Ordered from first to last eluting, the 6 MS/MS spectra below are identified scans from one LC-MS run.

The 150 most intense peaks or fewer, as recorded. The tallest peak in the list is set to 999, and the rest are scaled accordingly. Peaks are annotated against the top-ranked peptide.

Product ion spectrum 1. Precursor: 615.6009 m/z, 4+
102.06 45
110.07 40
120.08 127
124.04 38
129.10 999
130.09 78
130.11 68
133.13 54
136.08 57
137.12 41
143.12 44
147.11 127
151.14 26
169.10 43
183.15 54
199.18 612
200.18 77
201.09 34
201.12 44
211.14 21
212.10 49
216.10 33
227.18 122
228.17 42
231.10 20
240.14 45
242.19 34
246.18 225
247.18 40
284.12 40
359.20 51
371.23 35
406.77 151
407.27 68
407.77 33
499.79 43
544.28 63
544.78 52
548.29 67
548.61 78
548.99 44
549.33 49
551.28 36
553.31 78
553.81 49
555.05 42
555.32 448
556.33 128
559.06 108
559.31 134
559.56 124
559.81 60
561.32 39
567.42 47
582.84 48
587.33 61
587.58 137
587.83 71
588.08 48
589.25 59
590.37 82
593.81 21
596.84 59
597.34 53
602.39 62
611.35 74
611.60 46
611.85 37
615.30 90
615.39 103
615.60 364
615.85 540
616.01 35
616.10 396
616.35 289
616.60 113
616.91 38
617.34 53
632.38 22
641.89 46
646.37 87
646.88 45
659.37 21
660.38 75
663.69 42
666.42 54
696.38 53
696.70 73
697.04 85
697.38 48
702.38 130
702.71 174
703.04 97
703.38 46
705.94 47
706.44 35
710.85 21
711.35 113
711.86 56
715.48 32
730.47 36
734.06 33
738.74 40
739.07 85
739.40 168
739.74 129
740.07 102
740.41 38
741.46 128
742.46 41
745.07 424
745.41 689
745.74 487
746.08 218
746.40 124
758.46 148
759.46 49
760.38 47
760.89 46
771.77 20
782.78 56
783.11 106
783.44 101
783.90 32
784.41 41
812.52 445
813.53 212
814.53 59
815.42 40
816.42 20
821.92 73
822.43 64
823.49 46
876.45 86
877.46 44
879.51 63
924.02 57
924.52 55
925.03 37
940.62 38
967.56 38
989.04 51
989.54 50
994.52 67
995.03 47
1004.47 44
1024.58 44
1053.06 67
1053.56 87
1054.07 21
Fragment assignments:
y1 +K: 147.11
y2 +V: 246.18
y5 +KVE: 602.39
y6 +I: 715.48
y7 +P: 812.52
y7^2: 406.77
y8 +K: 940.62
y11^2 +ENV: 641.89
y12^2 +K: 705.94
y14^3 +SF: 548.99
y15^3 +D: 587.33
y16^2 +S: 924.02
y17^3 +E: 659.37
y18^2 +E: 1053.06
y18^3: 702.38
y19^3 +K: 745.07
y19^4: 559.06
y20^3 +I: 782.78
b2 +II: 227.18
b7: 815.42
b12^2: 710.85
b13^2 +V: 760.38
b19^3: 738.74
b20^3 +V: 771.77
y1-H2O: 129.10
y1-NH3: 130.09
y2-H2O: 228.17
a2: 199.18
p-NH3^4: 611.35
p^4: 615.60
internal IKE: 371.23
internal PIKVEV: 666.42
Imm-E: 102.06
Imm-F: 120.08
y1-H2O iso1: 130.11
a2 iso1: 200.18
y2 iso1: 247.18
y7^2 iso1: 407.27
y7^2 iso2: 407.77
y14^3 iso1: 549.33
y19^4 iso1: 559.31
y19^4 iso2: 559.56
y19^4 iso3: 559.81
p-NH3^4 iso1: 611.60
p-NH3^4 iso2: 611.85
p^4 iso1: 615.85
p^4 iso2: 616.10
p^4 iso3: 616.35
y18^3 iso1: 702.71
y18^3 iso2: 703.04
y18^3 iso3: 703.38
b19^3 iso1: 739.07
b19^3 iso2: 739.40
b19^3 iso3: 739.74
y19^3 iso1: 745.41
y19^3 iso2: 745.74
y19^3 iso3: 746.08
b13^2 iso1: 760.89
y7 iso1: 813.53
y7 iso2: 814.53
b7 iso1: 816.42
y16^2 iso1: 924.52
y16^2 iso2: 925.03
y18^2 iso1: 1053.56
y18^2 iso2: 1054.07
Best match: IIKEESDSFKENVKPIKVEVK
Confidence in the match: firm, 99%
Modified residues: none
Calculated mass: 2458.3683 Da
Precursor neutral mass: 2458.374 Da

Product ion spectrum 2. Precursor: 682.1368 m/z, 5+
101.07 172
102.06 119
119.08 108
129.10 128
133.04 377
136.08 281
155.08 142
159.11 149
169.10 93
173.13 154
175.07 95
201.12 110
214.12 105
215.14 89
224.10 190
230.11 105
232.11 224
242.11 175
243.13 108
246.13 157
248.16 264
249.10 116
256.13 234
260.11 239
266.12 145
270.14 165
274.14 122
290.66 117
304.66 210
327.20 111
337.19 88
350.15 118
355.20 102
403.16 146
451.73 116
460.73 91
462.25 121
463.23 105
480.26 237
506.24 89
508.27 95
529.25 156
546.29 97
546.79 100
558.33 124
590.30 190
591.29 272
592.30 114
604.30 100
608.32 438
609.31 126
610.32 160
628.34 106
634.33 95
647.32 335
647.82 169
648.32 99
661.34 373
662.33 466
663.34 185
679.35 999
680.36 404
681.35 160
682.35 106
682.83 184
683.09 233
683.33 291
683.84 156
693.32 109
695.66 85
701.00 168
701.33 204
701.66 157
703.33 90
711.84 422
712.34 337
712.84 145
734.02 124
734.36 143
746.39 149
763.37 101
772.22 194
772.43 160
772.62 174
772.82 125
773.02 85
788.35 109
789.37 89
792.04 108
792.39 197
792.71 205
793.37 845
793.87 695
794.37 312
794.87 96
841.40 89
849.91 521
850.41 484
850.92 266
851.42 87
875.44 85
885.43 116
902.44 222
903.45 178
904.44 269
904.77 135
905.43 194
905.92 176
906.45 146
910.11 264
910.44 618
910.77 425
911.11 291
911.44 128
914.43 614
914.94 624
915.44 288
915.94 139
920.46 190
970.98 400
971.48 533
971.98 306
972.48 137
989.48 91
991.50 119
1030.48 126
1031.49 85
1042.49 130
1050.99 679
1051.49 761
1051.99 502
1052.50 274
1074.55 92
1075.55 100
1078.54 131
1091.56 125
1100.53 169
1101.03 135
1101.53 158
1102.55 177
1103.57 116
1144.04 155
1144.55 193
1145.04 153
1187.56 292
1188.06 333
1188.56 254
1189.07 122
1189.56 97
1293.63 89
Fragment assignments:
y2 +TK: 248.16
y4 +EE: 506.24
y5 +K: 634.33
y10: 1091.56
y10^2: 546.29
y12 +SD: 1293.63
y12^2: 647.32
y13^2 +E: 711.84
y14^2 +Y: 793.37
y14^3: 529.25
y15^2 +L: 849.91
y16^2 +E: 914.43
y17^2 +L: 970.98
y18^2 +C[Carbamidomethyl]: 1050.99
y18^3: 701.00
y19^2 +V: 1100.53
y19^3: 734.02
y20^2 +S: 1144.04
y21^2 +S: 1187.56
y21^3: 792.04
y25^3: 910.11
b2 +QH: 266.12
b4 +TL: 480.26
b5 +Q: 608.32
b5^2: 304.66
b6 +A: 679.35
b9 +PGS: 920.46
b9^2: 460.73
y1-H2O: 129.10
y10-NH3: 1074.55
y15-NH3^2: 841.40
y16-H2O^2: 905.43
y16-NH3^2: 905.92
y18-NH3^2: 1042.49
b2-NH3: 249.10
b3-NH3: 350.15
b4-H2O: 462.25
b4-NH3: 463.23
b5-H2O: 590.30
b5-NH3: 591.29
b6-H2O: 661.34
b6-NH3: 662.33
b9-H2O: 902.44
b9-H2O^2: 451.73
b10-H2O^2: 508.27
b11-H2O: 1102.55
a1: 101.07
internal PG: 155.08
internal AP: 169.10
internal SI-CO: 173.13
internal SS: 175.07
internal SI: 201.12
internal TL: 215.14
internal PGS-H2O: 224.10
internal VC[Carbamidomethyl]-CO: 232.11
internal PGS: 242.11
internal LE: 243.13
internal VC[Carbamidomethyl]: 260.11
internal PGSI: 355.20
internal C[Carbamidomethyl]LE: 403.16
Imm-E: 102.06
Imm-C(cam): 133.04
Imm-Y: 136.08
y10^2 iso1: 546.79
b5-NH3 iso1: 592.30
b5 iso1: 609.31
y12^2 iso1: 647.82
y12^2 iso2: 648.32
b6-NH3 iso1: 663.34
b6 iso1: 680.36
y18^3 iso1: 701.33
y18^3 iso2: 701.66
y13^2 iso1: 712.34
y13^2 iso2: 712.84
y19^3 iso1: 734.36
y14^2 iso1: 793.87
y14^2 iso2: 794.37
y14^2 iso3: 794.87
y15^2 iso1: 850.41
y15^2 iso2: 850.92
y15^2 iso3: 851.42
b9-H2O iso1: 903.45
y25^3 iso1: 910.44
y25^3 iso2: 910.77
y25^3 iso3: 911.11
y16^2 iso1: 914.94
y16^2 iso2: 915.44
y16^2 iso3: 915.94
y17^2 iso1: 971.48
y17^2 iso2: 971.98
y17^2 iso3: 972.48
y18^2 iso1: 1051.49
y18^2 iso2: 1051.99
y18^2 iso3: 1052.50
y10-NH3 iso1: 1075.55
y19^2 iso1: 1101.03
y19^2 iso2: 1101.53
y21^2 iso1: 1188.06
y21^2 iso2: 1188.56
y21^2 iso3: 1189.07
Best match: QHTLQAPGSISSVC[Carbamidomethyl]LELYESDGKNSAKEETK
Confidence in the match: firm, 99%
Modified residues: carbamidomethylation on C14
Calculated mass: 3405.6358 Da
Precursor neutral mass: 3405.648 Da

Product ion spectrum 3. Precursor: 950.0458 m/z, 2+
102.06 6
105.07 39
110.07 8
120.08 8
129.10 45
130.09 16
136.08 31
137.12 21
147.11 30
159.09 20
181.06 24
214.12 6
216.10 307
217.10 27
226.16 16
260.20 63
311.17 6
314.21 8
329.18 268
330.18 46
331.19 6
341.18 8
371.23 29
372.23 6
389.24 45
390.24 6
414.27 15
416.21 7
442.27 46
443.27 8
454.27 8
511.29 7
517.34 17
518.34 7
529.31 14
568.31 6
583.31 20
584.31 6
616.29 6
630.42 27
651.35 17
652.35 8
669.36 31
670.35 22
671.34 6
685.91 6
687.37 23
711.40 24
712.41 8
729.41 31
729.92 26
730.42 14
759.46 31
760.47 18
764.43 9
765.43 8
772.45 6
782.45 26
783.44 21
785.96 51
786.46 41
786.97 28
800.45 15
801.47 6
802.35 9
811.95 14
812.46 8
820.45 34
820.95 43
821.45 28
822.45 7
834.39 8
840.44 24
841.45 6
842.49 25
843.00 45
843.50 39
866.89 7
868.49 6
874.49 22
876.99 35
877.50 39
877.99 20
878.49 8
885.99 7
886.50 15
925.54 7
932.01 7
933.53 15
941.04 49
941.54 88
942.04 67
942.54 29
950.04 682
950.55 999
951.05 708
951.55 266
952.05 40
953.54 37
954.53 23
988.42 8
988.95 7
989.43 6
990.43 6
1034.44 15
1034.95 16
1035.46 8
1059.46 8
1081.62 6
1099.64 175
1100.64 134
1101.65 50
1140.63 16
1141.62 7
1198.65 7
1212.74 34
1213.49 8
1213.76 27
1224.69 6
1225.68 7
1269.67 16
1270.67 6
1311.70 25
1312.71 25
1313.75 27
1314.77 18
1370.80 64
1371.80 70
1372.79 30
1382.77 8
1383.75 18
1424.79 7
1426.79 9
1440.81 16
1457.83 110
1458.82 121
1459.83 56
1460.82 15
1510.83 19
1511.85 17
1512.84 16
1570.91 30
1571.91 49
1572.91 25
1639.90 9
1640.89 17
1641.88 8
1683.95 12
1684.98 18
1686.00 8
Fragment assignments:
y1 +K: 147.11
y2 +L: 260.20
y3 +E: 389.24
y4 +K: 517.34
y5 +L: 630.42
y6 +E: 759.46
y7 +D: 874.49
y9 +PK: 1099.64
y10 +L: 1212.74
y11 +T: 1313.75
y12 +G: 1370.80
y12^2: 685.91
y13 +S: 1457.83
y13^2: 729.41
y14 +L: 1570.91
y14^2: 785.96
y15^2 +L: 842.49
b2 +SQ: 216.10
b3 +L: 329.18
b4 +L: 442.27
b5 +S: 529.31
b7 +GT: 687.37
b8 +L: 800.45
b11 +PKD: 1140.63
b12 +E: 1269.67
b13 +L: 1382.77
b14 +K: 1510.83
b15 +E: 1639.90
b15^2: 820.45
b16^2 +L: 876.99
y1-H2O: 129.10
y1-NH3: 130.09
y3-H2O: 371.23
y9-H2O: 1081.62
y13-NH3: 1440.81
b3-H2O: 311.17
b5-H2O: 511.29
b6-H2O: 568.31
b7-H2O: 669.36
b7-NH3: 670.35
b8-H2O: 782.45
b15-NH3^2: 811.95
b16-NH3^2: 868.49
a4: 414.27
p-H2O^2: 941.04
p-NH3^2: 941.54
p^2: 950.04
internal PK: 226.16
internal LLS: 314.21
internal PKD: 341.18
internal LPKD: 454.27
internal PKDEL: 583.31
internal PKDELK: 711.40
Imm-E: 102.06
b2 iso1: 217.10
b3 iso1: 330.18
y3-H2O iso1: 372.23
y3 iso1: 390.24
b4 iso1: 443.27
y4 iso1: 518.34
internal PKDEL iso1: 584.31
internal PKDELK iso1: 712.41
y13^2 iso1: 729.92
y13^2 iso2: 730.42
y6 iso1: 760.47
b8-H2O iso1: 783.44
y14^2 iso1: 786.46
b15-NH3^2 iso1: 812.46
b15^2 iso1: 820.95
b15^2 iso2: 821.45
y15^2 iso1: 843.00
y15^2 iso2: 843.50
b16^2 iso1: 877.50
b16^2 iso2: 877.99
b16^2 iso3: 878.49
p-NH3^2 iso1: 942.04
p-NH3^2 iso2: 942.54
p^2 iso1: 950.55
p^2 iso2: 951.05
p^2 iso3: 951.55
y9 iso1: 1100.64
y9 iso2: 1101.65
b12 iso1: 1270.67
y12 iso1: 1371.80
y12 iso2: 1372.79
y13 iso1: 1458.82
y13 iso2: 1459.83
y14 iso1: 1571.91
y14 iso2: 1572.91
Best match: SQLLSGTLPKDELKELK
Confidence in the match: firm, 99%
Modified residues: none
Calculated mass: 1898.0724 Da
Precursor neutral mass: 1898.077 Da

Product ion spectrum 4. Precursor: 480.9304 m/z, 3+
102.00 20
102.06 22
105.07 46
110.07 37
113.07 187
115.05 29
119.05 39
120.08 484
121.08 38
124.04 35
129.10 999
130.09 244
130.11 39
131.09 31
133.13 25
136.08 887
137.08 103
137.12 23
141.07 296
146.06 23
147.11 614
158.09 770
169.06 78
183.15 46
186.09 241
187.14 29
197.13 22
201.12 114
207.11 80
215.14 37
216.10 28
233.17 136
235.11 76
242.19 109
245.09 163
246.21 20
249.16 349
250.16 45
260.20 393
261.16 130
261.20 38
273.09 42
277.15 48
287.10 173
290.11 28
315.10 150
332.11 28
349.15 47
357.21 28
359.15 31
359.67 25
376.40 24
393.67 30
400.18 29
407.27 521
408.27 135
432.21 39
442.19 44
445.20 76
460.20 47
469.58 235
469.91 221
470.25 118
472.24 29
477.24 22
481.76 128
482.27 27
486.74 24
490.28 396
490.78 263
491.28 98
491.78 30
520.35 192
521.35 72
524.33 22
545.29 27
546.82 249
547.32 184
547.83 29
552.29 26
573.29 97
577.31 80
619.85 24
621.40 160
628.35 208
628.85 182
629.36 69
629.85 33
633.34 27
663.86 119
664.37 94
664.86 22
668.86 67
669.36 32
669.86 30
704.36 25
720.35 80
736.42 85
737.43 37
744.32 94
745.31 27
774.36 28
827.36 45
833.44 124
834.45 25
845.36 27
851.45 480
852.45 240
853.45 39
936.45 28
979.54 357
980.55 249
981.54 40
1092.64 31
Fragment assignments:
y1 +K: 147.11
y2 +L: 260.20
y3 +F: 407.27
y4 +L: 520.35
y5 +T: 621.40
y6 +D: 736.42
y7 +D: 851.45
y8 +K: 979.54
y8^2: 490.28
y9 +I: 1092.64
y9^2: 546.82
y10^2 +Y: 628.35
y11^2 +A: 663.86
b2 +NA: 186.09
b3 +Y: 349.15
y1-H2O: 129.10
y1-NH3: 130.09
y2-H2O: 242.19
y7-H2O: 833.44
b2-NH3: 169.06
a2: 158.09
internal TL-CO: 187.14
internal TL-H2O: 197.13
internal AY-CO: 207.11
internal TL: 215.14
internal LF-CO: 233.17
internal AY: 235.11
internal YI-CO: 249.16
internal LF: 261.16
internal YI: 277.15
internal DDT: 332.11
internal IKD: 357.21
internal KDD: 359.15
internal DDTL: 445.20
internal KDDT: 460.20
internal IKDD: 472.24
Imm-F: 120.08
Imm-Y: 136.08
Imm-F iso1: 121.08
y1-H2O iso1: 130.11
y1-NH3 iso1: 131.09
Imm-Y iso1: 137.08
internal YI-CO iso1: 250.16
y2 iso1: 261.20
y3 iso1: 408.27
y8^2 iso1: 490.78
y8^2 iso2: 491.28
y8^2 iso3: 491.78
y4 iso1: 521.35
y9^2 iso1: 547.32
y9^2 iso2: 547.83
y10^2 iso1: 628.85
y11^2 iso1: 664.37
y6 iso1: 737.43
y7-H2O iso1: 834.45
y7 iso1: 852.45
y7 iso2: 853.45
y8 iso1: 980.55
Best match: NAYIKDDTLFLK
Confidence in the match: firm, 99%
Modified residues: none
Calculated mass: 1439.7660 Da
Precursor neutral mass: 1439.769 Da

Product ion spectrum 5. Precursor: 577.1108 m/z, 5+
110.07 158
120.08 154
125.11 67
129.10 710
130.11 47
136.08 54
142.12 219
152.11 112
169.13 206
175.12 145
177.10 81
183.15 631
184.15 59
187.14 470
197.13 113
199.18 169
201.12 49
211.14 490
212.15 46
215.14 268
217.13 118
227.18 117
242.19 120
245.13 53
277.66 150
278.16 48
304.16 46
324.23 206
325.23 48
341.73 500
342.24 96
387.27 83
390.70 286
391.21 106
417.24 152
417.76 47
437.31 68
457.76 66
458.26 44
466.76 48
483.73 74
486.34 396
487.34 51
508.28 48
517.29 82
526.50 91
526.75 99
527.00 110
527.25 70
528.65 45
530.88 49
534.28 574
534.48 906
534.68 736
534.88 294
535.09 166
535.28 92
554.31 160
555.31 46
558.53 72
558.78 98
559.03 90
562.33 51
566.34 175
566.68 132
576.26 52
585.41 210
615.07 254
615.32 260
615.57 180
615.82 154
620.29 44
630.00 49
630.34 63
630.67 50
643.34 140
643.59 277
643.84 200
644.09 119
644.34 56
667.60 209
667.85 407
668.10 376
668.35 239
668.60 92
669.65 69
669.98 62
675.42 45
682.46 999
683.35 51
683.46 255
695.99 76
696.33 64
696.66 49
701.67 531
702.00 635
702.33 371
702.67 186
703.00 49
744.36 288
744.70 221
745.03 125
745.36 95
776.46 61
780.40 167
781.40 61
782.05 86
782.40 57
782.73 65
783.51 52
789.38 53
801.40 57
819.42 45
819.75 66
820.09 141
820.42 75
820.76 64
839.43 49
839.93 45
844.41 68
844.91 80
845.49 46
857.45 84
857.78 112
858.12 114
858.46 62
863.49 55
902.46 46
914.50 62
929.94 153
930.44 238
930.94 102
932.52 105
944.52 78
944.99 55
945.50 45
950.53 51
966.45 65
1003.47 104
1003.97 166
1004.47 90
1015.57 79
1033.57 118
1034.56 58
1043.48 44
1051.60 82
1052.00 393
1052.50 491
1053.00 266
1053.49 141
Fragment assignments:
y1 +R: 175.12
y2 +E: 304.16
y3 +I: 417.24
y4 +H: 554.31
y4^2: 277.66
y5 +E: 683.35
y6 +P: 780.40
y6^2: 390.70
y8^2 +GE: 483.73
y14^2: 844.41
y16^2 +GN: 929.94
y16^3: 620.29
y17^2 +F: 1003.47
y18^2 +P: 1052.00
y18^3: 701.67
y22^3: 857.45
y23^5 +P: 534.28
b2 +LT: 215.14
y18-NH3^2: 1043.48
b2-H2O: 197.13
a2: 187.14
internal PLI: 324.23
internal PLIL: 437.31
Imm-H: 110.07
Imm-F: 120.08
Imm-Y: 136.08
y4^2 iso1: 278.16
internal PLI iso1: 325.23
y6^2 iso1: 391.21
y23^5 iso1: 534.48
y23^5 iso2: 534.68
y23^5 iso3: 534.88
y4 iso1: 555.31
y18^3 iso1: 702.00
y18^3 iso2: 702.33
y18^3 iso3: 702.67
y6 iso1: 781.40
y6 iso2: 782.40
y14^2 iso1: 844.91
y22^3 iso1: 857.78
y22^3 iso2: 858.12
y22^3 iso3: 858.46
y16^2 iso1: 930.44
y16^2 iso2: 930.94
y17^2 iso1: 1003.97
y17^2 iso2: 1004.47
y18^2 iso1: 1052.50
y18^2 iso2: 1053.00
Best match: LTPLILKPFGNSISRYN[Deamidated]GEPEHIER
Confidence in the match: firm, 98%
Modified residues: deamidation on N17
Calculated mass: 2880.5134 Da
Precursor neutral mass: 2880.518 Da

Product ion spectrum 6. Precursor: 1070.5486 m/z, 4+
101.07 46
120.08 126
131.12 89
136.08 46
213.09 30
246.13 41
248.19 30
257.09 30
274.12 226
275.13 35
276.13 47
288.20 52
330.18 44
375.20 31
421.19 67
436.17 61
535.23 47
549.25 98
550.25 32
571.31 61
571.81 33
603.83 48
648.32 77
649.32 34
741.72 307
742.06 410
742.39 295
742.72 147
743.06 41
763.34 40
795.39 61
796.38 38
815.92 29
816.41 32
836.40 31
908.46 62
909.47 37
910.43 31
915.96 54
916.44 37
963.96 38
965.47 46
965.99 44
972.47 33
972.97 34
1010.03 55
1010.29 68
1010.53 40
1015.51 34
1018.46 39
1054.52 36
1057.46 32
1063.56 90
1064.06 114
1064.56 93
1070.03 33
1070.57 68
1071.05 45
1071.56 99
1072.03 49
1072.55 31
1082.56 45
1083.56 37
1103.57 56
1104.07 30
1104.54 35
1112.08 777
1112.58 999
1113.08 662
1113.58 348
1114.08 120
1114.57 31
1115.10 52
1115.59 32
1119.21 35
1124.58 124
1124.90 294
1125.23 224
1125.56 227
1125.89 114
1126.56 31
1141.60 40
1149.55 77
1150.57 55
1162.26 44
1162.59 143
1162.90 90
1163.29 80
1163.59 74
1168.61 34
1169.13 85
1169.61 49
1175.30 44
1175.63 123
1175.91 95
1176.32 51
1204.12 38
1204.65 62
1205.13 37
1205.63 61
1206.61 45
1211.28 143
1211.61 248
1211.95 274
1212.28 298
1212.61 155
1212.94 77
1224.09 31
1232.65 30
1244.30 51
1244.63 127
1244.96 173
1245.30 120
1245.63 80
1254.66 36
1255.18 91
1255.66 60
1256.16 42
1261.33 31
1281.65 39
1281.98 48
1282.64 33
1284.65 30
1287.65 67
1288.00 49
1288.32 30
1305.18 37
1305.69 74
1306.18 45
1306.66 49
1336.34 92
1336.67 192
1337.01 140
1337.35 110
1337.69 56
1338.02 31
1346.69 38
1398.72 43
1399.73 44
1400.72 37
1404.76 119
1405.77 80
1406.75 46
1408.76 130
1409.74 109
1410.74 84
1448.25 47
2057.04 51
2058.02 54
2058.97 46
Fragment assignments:
y2 +LR: 288.20
y10: 1141.60
y10^2: 571.31
y16^2: 915.96
y17^2 +V: 965.47
y19^2 +PV: 1063.56
y20^2 +P: 1112.08
y20^3: 741.72
y21^2 +L: 1168.61
y22^2 +A: 1204.12
y23^2 +T: 1254.66
y24^2 +T: 1305.18
y31^3: 1124.58
y32^3 +L: 1162.26
y33^3 +F: 1211.28
y34^3 +V: 1244.30
b2 +LC[Carbamidomethyl]: 274.12
b3 +F: 421.19
b4 +Q: 549.25
b5 +V: 648.32
b6 +F: 795.39
b7 +L: 908.46
b17^2: 972.47
b18 +L: 2057.04
y20-NH3^2: 1103.57
y26-H2O^2: 1409.74
b17-NH3^2: 963.96
a2: 246.13
internal PD: 213.09
internal FQ: 276.13
internal FQV: 375.20
internal C[Carbamidomethyl]FQ: 436.17
internal C[Carbamidomethyl]FQV: 535.23
Imm-Q: 101.07
Imm-F: 120.08
Imm-Y: 136.08
b2 iso1: 275.13
b4 iso1: 550.25
y10^2 iso1: 571.81
b5 iso1: 649.32
y20^3 iso1: 742.06
y20^3 iso2: 742.39
y20^3 iso3: 742.72
b7 iso1: 909.47
b17^2 iso1: 972.97
y19^2 iso1: 1064.06
y19^2 iso2: 1064.56
y20-NH3^2 iso1: 1104.07
y20^2 iso1: 1112.58
y20^2 iso2: 1113.08
y20^2 iso3: 1113.58
y32^3 iso1: 1162.59
y33^3 iso1: 1211.61
y33^3 iso2: 1211.95
y33^3 iso3: 1212.28
y34^3 iso1: 1244.63
y34^3 iso2: 1244.96
y34^3 iso3: 1245.30
y24^2 iso1: 1305.69
y24^2 iso2: 1306.18
Best match: LC[Carbamidomethyl]FQVFLPDEHGNLTTALPPVVSNPIYDNRAPNTAELR
Confidence in the match: good, 90%
Modified residues: carbamidomethylation on C2
Calculated mass: 4278.1532 Da
Precursor neutral mass: 4278.165 Da

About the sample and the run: Taxonomy: Homo sapiens. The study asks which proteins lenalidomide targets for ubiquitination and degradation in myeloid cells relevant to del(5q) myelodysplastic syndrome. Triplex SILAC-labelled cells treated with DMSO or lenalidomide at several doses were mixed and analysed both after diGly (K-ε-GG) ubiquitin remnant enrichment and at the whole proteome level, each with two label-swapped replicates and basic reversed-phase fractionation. Enzymatic digestion was performed using trypsin. Fragmentation | HCD.